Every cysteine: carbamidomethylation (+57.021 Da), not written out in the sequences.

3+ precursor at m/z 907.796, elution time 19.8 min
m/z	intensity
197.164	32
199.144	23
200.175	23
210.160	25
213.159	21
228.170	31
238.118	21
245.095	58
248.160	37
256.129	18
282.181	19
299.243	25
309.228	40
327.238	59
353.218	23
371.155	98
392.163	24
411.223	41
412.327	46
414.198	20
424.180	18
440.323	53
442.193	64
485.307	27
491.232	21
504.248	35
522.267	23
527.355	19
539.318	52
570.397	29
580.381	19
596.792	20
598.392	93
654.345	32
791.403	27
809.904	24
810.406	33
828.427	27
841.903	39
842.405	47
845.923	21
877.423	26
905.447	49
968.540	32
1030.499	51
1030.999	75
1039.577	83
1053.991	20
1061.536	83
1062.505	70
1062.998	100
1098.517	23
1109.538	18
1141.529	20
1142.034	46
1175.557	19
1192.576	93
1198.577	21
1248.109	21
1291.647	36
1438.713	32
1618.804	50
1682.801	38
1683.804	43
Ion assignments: 248.16 -> y2, 411.22 -> y3, 539.32 -> y4, 654.35 -> y5, 791.40 -> y6, 905.45 -> y7, 1061.54 -> y9, 1192.58 -> y10, 596.79 -> y10²⁺, 1291.65 -> y11, 1438.71 -> y12, 1682.80 -> y14, 841.90 -> y14²⁺, 877.42 -> y15²⁺, 1062.51 -> y19²⁺, 1141.53 -> y21²⁺, 228.17 -> b2, 327.24 -> b3, 440.32 -> b4, 527.36 -> b5, 598.39 -> b6, 968.54 -> b10, 1039.58 -> b11, 522.27 -> y9-H2O²⁺, 1175.56 -> y10-NH3, 1618.80 -> y14-CH4SO, 809.90 -> y14-CH4SO²⁺, 1030.50 -> y19-CH4SO²⁺, 1053.99 -> y19-NH3²⁺, 1109.54 -> y21-CH4SO²⁺, 210.16 -> b2-H2O, 309.23 -> b3-H2O, 580.38 -> b6-H2O, 200.18 -> a2, 299.24 -> a3, 412.33 -> a4, 570.40 -> a6, 199.14 -> VV internal, 213.16 -> VI internal, 238.12 -> SAP-H2O internal, 245.10 -> PM[Oxidation] internal, 256.13 -> SAP internal, 371.16 -> PSAD internal, 392.16 -> PM[Oxidation]F internal, 442.19 -> PSADA internal, 491.23 -> PM[Oxidation]FV internal, 810.41 -> y14-CH4SO²⁺ M+1, 842.41 -> y14²⁺ M+1, 1031.00 -> y19-CH4SO²⁺ M+1, 1063.00 -> y19²⁺ M+1, 1142.03 -> y21²⁺ M+1, 1683.80 -> y14 M+1
Match: KVVISAPSADAPM[Oxidation]FVMGVNHDKYTK, 99%
Molecular formula: C121H193N31O36S2; Matched intensity: 88%; Backbone bonds with an ion: 17 of 24; Species: Acetivibrio thermocellus; Observed mass: 2720.366 Da; Order not fixed by the main ion series: K1-V2, P7-D10, P12-M13, G17-V18, T24-K25

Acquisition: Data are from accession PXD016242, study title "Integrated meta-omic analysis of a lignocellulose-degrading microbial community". The peptides result from digestion with trypsin. Instrument: Q Exactive; fragmentation: HCD.